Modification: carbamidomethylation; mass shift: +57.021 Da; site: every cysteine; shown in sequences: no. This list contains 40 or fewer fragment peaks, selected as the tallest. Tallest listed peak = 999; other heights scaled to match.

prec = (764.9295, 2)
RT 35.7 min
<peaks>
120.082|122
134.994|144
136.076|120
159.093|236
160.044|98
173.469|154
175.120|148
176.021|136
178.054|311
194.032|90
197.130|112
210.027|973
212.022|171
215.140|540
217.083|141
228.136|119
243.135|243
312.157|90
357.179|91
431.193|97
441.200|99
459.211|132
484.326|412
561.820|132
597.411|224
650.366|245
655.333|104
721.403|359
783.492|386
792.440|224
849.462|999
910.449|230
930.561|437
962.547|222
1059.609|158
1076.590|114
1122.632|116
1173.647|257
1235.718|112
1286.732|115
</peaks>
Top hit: EILNEFWLPVIR, 99%
Chemical formula: C74H113N17O18
Calculated monoisotopic mass: 1527.8449 Da
Mass error: -0.3 ppm
Matched intensity: 37%
Cleavages seen: 8 of 11
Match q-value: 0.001
Measured neutral mass: 1527.844 Da
Specificity: one end was not made by the enzyme
Residues the ladder does not order: E1-I2, P9-I11
Fragment matches:
120.082: Imm-F
159.093: Imm-W
175.120: y1
215.140: a2
243.135: b2
357.179: internal LNE
484.326: y4
597.411: y5
783.492: y6
930.561: y7
1059.609: y8
1173.647: y9
1286.732: y10

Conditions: Sample species: Candidatus Kuenenia stuttgartensis. Experimental condition: run type: fraction series; strain: CSTR1; material: cell extract; extract: size exclusion fraction F3 (0.5 mL); fraction: F3. Proteins were subjected to digestion with trypsin. Data were collected with HCD fragmentation on Orbitrap Fusion.